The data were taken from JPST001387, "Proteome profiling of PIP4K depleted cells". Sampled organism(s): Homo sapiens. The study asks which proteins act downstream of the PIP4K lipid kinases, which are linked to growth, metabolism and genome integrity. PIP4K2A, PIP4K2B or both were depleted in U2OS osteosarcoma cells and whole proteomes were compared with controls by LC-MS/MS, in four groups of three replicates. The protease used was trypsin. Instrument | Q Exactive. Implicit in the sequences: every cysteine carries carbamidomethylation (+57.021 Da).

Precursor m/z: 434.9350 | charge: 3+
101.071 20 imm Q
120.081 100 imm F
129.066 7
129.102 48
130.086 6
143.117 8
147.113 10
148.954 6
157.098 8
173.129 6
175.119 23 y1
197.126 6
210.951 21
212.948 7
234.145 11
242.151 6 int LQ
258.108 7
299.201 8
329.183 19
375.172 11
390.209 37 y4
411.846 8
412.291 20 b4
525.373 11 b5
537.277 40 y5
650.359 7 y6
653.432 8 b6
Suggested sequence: KGILLQLFGGTR (high, 99%)
Modified residues: none; Elemental formula: C60H103N17O15; Calculated mass: 1301.7820 Da; Error: +0.9 ppm; Backbone bonds with an ion: 6 of 11; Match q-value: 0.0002; Protein: DNA replication licensing factor MCM4 (MCM4, P33991); Location: 478-489; Organism: Homo sapiens; Measured neutral mass: 1301.783 Da